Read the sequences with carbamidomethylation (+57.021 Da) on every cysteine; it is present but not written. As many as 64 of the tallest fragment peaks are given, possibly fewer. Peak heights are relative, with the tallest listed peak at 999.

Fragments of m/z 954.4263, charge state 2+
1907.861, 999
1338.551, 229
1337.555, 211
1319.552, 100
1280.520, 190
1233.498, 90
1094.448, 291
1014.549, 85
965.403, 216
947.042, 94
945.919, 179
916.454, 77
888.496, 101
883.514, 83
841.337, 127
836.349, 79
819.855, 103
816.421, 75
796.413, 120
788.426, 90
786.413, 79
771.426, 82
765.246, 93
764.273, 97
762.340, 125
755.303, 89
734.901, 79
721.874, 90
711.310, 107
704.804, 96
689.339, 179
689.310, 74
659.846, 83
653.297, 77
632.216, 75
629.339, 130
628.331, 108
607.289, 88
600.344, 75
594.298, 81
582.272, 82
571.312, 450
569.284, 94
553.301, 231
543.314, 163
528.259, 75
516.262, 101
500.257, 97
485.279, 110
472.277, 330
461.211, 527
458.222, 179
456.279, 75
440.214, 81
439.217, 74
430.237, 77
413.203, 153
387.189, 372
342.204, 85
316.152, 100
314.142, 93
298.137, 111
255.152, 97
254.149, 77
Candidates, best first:
1. ASLDLAGWEEM[Oxidation]DIFAHS (99%)
Modifications: oxidation on M11 | Molecular formula: C84H122N20O29S | Error: -1.4 ppm | Intensity explained: 55% | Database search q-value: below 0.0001 | Organism: Caulobacter vibrioides | Order not shown by the fragments: A1-D4, D12-I13, A15-S17
Matched peaks: 254.149 b3-H2O | 314.142 y3 | 316.152 int SLD | 342.204 int LDL | 387.189 b4 | 461.211 y4 | 543.314 a6 | 553.301 b6-H2O | 571.312 b6 | 628.331 b7 | 689.339 y6 | 704.804 y12++ | 796.413 b8-H2O | 836.349 y7 | 945.919 precursor-NH3++ | 965.403 y8 | 1094.448 y9 | 1280.520 y10 | 1319.552 y11-H2O | 1337.555 y11 | 1338.551 y11 13C | 1907.861 precursor

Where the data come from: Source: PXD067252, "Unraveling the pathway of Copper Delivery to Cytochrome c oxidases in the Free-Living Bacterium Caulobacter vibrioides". Species: Caulobacter vibrioides NA1000. Sample details: strain: NA1000; material: whole cells. Enzyme: trypsin. The instrument was timsTOF Pro.